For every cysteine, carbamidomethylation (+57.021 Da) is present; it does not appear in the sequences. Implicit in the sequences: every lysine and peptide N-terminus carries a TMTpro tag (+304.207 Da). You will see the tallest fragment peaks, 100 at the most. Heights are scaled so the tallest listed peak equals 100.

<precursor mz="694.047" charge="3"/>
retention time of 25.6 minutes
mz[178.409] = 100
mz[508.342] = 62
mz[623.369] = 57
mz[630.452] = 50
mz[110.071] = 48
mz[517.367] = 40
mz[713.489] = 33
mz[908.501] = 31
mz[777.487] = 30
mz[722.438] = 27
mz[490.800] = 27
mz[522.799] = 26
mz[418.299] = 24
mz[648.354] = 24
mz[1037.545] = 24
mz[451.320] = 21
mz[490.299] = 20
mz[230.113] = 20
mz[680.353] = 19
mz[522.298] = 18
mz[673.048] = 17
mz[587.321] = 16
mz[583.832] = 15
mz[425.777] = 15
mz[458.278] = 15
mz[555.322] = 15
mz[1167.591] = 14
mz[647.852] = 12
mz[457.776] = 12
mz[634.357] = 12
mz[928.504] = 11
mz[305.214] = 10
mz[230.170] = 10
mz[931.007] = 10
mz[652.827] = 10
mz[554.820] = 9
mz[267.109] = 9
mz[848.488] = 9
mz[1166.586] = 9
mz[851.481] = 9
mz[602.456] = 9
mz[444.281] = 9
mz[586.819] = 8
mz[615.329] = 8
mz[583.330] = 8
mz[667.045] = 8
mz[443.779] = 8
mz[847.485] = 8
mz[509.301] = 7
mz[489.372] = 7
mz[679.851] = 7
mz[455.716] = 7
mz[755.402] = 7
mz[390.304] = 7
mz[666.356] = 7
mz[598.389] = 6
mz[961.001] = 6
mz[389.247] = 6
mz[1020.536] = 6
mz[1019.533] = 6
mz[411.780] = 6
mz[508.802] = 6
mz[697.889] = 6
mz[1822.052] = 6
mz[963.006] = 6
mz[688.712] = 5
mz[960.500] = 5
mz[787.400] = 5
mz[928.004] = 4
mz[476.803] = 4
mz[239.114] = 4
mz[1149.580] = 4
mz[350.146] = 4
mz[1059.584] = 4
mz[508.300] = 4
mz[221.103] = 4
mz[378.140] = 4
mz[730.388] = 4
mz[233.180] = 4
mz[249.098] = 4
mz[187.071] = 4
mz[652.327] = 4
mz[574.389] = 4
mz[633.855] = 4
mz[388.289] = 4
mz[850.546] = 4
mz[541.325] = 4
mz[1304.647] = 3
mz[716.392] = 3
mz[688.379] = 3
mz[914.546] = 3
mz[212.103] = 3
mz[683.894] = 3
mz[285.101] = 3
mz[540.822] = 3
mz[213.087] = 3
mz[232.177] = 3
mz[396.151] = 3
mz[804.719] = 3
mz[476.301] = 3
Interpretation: LVIM(ox)HEEGEVDGK
Confidence: 99%
Molecular formula: C78[13C]14H152N18[15N]4O29S
Calculated monoisotopic mass: 2079.1167 Da
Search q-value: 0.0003
Protein match: Vinculin (VCL, P18206)
Position in protein: 23-35
Taxon: Homo sapiens
Peak assignments:
508.342  y2
623.369  y3
630.452  b3
110.071  immonium H
517.367  b2
713.489  b4-CH4SO
908.501  y6
777.487  b4
722.438  y4
418.299  b1
1037.545  y7
451.320  y1
522.298  b6++
457.776  b5++
305.214  intact tag
267.109  int(HE)
1166.586  y8
851.481  y5
602.456  a3
586.819  b7++
615.329  b8++
489.372  a2
679.851  b9++
390.304  a1
1020.536  y7-H2O 13C
1019.533  y7-H2O
239.114  int(HE-CO)
378.140  int(HEE-H2O)
249.098  int(HE-H2O)
187.071  int(EG)
652.327  y9++
850.546  b5-CH4SO
914.546  b5
285.101  int(M(ox)H)
396.151  int(HEE)

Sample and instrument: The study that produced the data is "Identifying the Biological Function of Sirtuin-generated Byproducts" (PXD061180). Sample from Homo sapiens. The sample: strain: HCT116; material: cell lysate; extract: soluble fraction after 48-58 °C heat gradient; multiplexed treatments: water control, O-acetyl-ADP-ribose, ADP-ribose, nicotinamide, NAD, AMP (1 mM each). Protease used: trypsin. Instrument: Orbitrap Fusion Lumos; fragmentation: HCD.